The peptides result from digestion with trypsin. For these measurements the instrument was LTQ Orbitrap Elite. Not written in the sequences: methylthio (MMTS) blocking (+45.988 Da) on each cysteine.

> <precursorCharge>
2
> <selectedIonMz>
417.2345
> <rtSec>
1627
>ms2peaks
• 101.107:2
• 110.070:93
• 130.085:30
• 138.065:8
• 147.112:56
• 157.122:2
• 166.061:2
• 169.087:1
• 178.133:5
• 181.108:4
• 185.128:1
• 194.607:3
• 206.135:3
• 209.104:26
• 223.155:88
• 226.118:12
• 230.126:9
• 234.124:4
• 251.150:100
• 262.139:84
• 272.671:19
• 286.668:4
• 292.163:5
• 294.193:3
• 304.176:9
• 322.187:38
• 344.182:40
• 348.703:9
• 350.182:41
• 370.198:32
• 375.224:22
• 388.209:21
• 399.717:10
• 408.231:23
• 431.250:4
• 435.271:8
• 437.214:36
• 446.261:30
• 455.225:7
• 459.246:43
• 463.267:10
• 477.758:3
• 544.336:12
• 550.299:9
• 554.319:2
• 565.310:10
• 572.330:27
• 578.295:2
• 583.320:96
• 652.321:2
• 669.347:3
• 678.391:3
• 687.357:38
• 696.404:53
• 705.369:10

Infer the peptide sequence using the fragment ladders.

From precursor m/z 417.2345 and charge 2+, the neutral mass comes to 832.454 Da.

y ladder, read from the C-terminal end, beginning with water plus a proton (19.018):
y1 147.112: +128.094 = K
y2 262.139: +115.027 = D
y3 375.224: +113.085 = L/I
y4 446.261: +71.037 = A
y5 583.320: +137.059 = H
y6 696.404: +113.084 = L/I
Step from the final y ion to the whole peptide (MH+): 137.06 = H

b ions: N-terminus first, starting mass one proton (1.007):
b2 251.150: +250.143 = tentatively H + L/I, order unknown
b3 388.209: +137.059 = H
b4 459.246: +71.037 = A
b5 572.330: +113.084 = L/I
b6 687.357: +115.027 = D
(MH+ - H2O) less the final b ion: 128.09 = K

This spectrum was matched to HLHAIDK, which has a computed mass of 832.456 Da. The masses do not tell L from I, so that choice is not read from the ladders.

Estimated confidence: 99%
Fragment assignments:
- immonium K, 101.11
- immonium H, 110.07
- y1-NH3, 130.09
- y1, 147.11
- internal-HA-CO, 181.11
- internal-AI, 185.13
- internal-HA, 209.10
- a2, 223.16
- b4++, 230.13
- b2, 251.15
- y2, 262.14
- b5++, 286.67
- y5++, 292.16
- internal-LHA, 322.19
- b6++, 344.18
- y6++, 348.70
- b3-H2O, 370.20
- y3, 375.22
- b3, 388.21
- precursor-H2O++, 408.23
- a4, 431.25
- internal-LHAI, 435.27
- internal-HAID, 437.21
- y4, 446.26
- b4, 459.25
- a5, 544.34
- b5-H2O, 554.32
- y5-H2O, 565.31
- b5, 572.33
- y5, 583.32
- b6-H2O, 669.35
- y6-H2O, 678.39
- b6, 687.36
- y6, 696.40